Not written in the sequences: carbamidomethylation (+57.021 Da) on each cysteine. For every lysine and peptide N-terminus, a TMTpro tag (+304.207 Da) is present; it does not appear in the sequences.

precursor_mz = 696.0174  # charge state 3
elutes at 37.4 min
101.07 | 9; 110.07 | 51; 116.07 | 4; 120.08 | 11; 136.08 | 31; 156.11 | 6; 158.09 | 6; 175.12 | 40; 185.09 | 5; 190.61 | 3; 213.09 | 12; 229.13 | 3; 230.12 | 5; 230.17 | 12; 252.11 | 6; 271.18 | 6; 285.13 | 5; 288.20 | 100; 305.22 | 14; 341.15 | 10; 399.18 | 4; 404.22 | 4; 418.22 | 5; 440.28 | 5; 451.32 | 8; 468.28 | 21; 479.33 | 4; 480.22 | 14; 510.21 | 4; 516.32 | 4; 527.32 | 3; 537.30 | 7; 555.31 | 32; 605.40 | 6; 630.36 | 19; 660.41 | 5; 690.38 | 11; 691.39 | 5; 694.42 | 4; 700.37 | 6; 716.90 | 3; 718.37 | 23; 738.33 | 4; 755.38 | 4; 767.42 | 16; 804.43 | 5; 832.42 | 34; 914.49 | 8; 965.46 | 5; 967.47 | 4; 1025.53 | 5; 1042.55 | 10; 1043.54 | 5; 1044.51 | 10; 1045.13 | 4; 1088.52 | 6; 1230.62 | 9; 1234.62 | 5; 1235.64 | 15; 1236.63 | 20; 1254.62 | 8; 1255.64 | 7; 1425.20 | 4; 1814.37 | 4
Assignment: YSYNPDQFHNIDIR
Confidence in the match: secure, 99%
PTMs: only the fixed ones; Share of listed intensity explained: 73%; Protein match: E3 ubiquitin-protein ligase HECW1 (Hecw1, Q8K4P8); Taxon: Mus musculus; Order not shown by the fragments: P5-D6, I11-D12
Fragment assignments: 175.12 y1, 288.20 y2, 516.32 y4, 630.36 y5, 767.42 y6, 914.49 y7, 1042.55 y8, 1254.62 y10, 468.28 b1, 555.31 b2, 718.37 b3, 832.42 b4, 158.09 y1-NH3, 271.18 y2-NH3, 537.30 b2-H2O, 700.37 b3-H2O, 440.28 a1, 527.32 a2, 690.38 a3, 804.43 a4, 185.09 internal-PD-CO, 213.09 internal-PD, 252.11 internal-HN, 341.15 internal-PDQ, 399.18 internal-FHN, 480.22 internal-HNID, 101.07 imm. Q, 110.07 imm. H, 120.08 imm. F, 136.08 imm. Y, 305.22 intact tag

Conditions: Biological source: Mus musculus. The sample: material: medial prefrontal cortex. The proteins underwent trypsin digestion. Acquisition was done on Orbitrap Fusion Lumos.